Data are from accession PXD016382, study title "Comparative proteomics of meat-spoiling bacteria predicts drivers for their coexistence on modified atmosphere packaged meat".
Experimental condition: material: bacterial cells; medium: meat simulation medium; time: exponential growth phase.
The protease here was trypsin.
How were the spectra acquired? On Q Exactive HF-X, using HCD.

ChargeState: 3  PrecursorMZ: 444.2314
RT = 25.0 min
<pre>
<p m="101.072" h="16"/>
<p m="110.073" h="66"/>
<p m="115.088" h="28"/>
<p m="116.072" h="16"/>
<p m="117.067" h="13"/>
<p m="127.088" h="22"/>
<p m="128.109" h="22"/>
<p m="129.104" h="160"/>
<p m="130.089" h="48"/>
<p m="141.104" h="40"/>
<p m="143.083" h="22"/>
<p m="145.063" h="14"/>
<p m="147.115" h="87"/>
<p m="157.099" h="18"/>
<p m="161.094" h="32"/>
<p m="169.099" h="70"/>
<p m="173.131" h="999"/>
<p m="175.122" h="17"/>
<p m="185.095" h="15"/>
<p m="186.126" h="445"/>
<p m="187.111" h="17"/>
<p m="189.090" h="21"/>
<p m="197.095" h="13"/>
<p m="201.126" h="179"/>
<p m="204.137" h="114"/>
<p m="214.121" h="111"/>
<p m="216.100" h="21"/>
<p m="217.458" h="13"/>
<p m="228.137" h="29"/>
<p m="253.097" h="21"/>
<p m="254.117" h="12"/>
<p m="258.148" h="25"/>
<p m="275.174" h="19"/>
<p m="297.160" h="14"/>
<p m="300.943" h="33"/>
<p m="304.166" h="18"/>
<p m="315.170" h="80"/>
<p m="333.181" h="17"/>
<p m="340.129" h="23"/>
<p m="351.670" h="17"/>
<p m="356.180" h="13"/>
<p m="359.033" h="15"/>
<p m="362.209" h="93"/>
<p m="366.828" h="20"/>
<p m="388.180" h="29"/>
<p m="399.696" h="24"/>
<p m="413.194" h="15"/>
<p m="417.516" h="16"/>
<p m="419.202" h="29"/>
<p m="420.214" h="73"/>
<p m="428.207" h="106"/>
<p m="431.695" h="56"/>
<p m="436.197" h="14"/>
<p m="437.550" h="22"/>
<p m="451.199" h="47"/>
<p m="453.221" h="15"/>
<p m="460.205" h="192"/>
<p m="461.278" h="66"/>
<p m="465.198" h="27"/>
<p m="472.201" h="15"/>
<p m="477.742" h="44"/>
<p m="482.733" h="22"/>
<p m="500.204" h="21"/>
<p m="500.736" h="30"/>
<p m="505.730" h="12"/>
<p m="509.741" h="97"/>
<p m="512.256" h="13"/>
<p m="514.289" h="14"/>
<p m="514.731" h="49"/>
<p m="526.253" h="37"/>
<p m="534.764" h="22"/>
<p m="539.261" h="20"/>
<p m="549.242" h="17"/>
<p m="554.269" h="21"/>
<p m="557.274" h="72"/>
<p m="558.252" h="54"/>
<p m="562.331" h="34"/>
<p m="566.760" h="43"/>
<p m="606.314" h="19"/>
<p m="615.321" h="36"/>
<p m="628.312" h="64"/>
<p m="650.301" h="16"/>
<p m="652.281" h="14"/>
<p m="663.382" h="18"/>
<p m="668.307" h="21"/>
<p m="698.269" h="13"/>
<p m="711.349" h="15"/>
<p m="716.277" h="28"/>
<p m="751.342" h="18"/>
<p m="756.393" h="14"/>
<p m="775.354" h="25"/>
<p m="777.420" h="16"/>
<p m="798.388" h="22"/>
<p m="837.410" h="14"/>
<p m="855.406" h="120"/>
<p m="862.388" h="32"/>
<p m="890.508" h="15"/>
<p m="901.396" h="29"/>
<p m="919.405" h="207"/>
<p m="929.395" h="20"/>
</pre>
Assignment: TSDHLNTTVSQK
Assignment confidence: 90%
Elemental formula: C54H91N17O22
Monoisotopic mass: 1329.6525 Da
Intensity explained: 16%
Cleavages seen: 11 of 11
Protein match: DUF1211 domain-containing protein (C122C_0073, A0A9Q3XSX6)
Protein positions: 129-140
Order not shown by the fragments: none
Marked peaks: 147.115 (y1), 275.174 (y2), 362.209 (y3), 461.278 (y4), 562.331 (y5), 663.382 (y6), 777.420 (y7), 890.508 (y8), 514.289 (y9^2), 615.321 (y11^2), 189.090 (b2), 554.269 (b5), 668.307 (b6), 129.104 (y1-H2O), 130.089 (y1-NH3), 258.148 (y2-NH3), 606.314 (y11-H2O^2), 650.301 (b6-H2O), 751.342 (b7-H2O), 161.094 (a2), 101.072 (imm Q), 110.073 (imm H)
Probably mixed in: SLNVGSM[+15.9949]AHSEGK/3 at m/z 444.88, with 201.126 (b2), 204.137 (y2), 315.170 (b3), 333.181 (y3), 420.214 (y4), 557.274 (y5), 628.312 (y6), 775.354 (y7), 862.388 (y8), 919.405 (y9)